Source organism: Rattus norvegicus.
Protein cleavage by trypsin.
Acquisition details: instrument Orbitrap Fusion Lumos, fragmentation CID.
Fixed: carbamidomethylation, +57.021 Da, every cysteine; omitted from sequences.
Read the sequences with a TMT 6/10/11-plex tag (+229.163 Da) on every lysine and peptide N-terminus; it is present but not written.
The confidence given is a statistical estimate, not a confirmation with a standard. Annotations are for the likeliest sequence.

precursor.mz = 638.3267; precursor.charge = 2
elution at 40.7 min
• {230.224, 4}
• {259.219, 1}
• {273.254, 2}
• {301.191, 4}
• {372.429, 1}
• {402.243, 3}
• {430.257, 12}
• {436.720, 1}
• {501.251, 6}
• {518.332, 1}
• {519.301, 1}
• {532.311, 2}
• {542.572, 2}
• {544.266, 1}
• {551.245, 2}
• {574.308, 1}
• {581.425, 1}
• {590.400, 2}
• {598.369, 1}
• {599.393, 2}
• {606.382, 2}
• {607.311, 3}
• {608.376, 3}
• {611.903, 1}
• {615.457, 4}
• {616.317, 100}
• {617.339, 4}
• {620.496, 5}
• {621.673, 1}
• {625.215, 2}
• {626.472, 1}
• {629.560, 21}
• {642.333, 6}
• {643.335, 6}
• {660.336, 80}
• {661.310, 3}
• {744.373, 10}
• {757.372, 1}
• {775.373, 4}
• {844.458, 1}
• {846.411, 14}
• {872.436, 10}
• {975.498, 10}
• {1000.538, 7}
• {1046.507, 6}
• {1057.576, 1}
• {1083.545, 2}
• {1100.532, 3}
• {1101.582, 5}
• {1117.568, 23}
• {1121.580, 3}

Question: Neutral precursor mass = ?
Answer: From (m/z − 1.00728) × 2 we get 1274.639 Da.

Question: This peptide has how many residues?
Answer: Length: 9 residues.

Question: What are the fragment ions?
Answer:
- 775.373: y6
- 846.411: y7
- 616.317: b4
- 744.373: b5
- 872.436: b6
- 642.333: y5-H2O

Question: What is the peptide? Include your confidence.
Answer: AEADQQQTR
P(correct): 0.99

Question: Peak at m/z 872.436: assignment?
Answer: Identity of m/z 872.436: b6 - the first 6 residues (AEADQQ), charge 1+.

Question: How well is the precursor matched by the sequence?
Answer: The expected m/z is 638.3282, making the error -2.3 ppm.

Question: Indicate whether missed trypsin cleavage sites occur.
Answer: None.

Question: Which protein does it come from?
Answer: Ribosome-binding protein 1 (Rrbp1, F1M853), residues 1027 to 1035.